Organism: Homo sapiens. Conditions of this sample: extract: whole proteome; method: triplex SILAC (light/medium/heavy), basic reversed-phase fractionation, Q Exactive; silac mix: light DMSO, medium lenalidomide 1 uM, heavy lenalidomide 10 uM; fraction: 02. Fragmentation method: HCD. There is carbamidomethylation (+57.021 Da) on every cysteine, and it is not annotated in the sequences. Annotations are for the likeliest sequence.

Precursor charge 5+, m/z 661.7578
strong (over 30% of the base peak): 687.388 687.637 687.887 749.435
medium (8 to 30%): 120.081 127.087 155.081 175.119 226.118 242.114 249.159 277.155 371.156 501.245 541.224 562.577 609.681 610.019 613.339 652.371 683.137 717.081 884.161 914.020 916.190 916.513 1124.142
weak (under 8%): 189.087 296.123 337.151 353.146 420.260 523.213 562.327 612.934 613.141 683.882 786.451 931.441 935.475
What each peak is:
175.119 → y1
652.371 → y10++
914.020 → y15++
609.681 → y15+++
717.081 → y18+++
749.435 → y19+++
916.190 → y24+++
189.087 → b2
541.224 → b6-H2O
226.118 → int PGA
242.114 → int GPS
371.156 → int GPSE
420.260 → int PPPK
501.245 → int PGAFQ
120.081 → imm(F)
610.019 → y15+++ isotope
Potential peptides:
* STGPSEPGAFQPPPKPVIVDKHRPVEPERR (prob. 60%)